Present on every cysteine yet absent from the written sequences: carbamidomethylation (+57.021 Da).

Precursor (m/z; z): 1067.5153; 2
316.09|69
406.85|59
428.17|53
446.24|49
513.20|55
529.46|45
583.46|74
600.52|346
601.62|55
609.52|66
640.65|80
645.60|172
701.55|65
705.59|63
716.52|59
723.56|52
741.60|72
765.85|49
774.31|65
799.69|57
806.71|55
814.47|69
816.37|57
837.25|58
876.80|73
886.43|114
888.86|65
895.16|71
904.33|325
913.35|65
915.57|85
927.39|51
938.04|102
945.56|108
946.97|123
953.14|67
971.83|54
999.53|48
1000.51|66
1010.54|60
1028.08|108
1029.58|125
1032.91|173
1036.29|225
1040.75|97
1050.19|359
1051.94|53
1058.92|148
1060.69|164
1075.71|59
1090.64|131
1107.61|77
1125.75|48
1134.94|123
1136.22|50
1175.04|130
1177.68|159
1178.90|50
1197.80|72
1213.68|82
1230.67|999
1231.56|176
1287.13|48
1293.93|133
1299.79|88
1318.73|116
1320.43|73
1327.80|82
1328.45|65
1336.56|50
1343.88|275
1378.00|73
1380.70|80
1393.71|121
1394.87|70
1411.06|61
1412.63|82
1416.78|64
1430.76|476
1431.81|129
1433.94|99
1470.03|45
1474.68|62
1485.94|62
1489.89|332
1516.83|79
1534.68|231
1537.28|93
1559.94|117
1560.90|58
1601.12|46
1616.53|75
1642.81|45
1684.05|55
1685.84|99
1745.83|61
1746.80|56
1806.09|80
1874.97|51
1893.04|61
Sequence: IQSM[Oxidation]VESIGLDEDTPIENK, firm
Modified residues: oxidation on M4; Formula: C89H148N22O36S; Matched intensity: 45%; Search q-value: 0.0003; Protein: Protein translocase subunit SecA (secA, A0ABT5UN56); Location: 569-587; Protein's organism: Eubacterium limosum; Neutral mass: 2133.016 Da; Residues whose order the peaks leave open: I1-Q2, M4-V5, G9-L10, P15-K19
Assignments: 583.46 -> y5-NH3, 600.52 -> y5, 601.62 -> y5 iso1, 701.55 -> y6, 774.31 -> b7-NH3, 816.37 -> y7, 886.43 -> b8-H2O, 904.33 -> b8, 938.04 -> y17-H2O^2, 945.56 -> y8, 946.97 -> y17^2, 1058.92 -> parent-H2O^2, 1060.69 -> y9, 1213.68 -> y11-NH3, 1230.67 -> y11, 1231.56 -> y11 iso1, 1318.73 -> b12, 1343.88 -> y12, 1416.78 -> b13-NH3, 1430.76 -> y13, 1431.81 -> y13 iso1, 1433.94 -> b13, 1516.83 -> b14-H2O, 1534.68 -> b14, 1559.94 -> y14, 1560.90 -> y14 iso1, 1806.09 -> y16, 1874.97 -> y17-H2O, 1893.04 -> y17

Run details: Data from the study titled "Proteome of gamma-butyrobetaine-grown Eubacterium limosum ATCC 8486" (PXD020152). The sample was sourced from Eubacterium limosum. The sample: strain: ATCC 8486; genome: CP019962.1; material: cells; treatment: gamma-butyrobetaine as growth substrate; dose: 50 mM; medium: defined anaerobic low salt medium. Protein cleavage by trypsin. The mass spectrometer used for acquisition was Orbitrap Fusion. Low-resolution MS/MS; allow 0.5 m/z on fragment masses.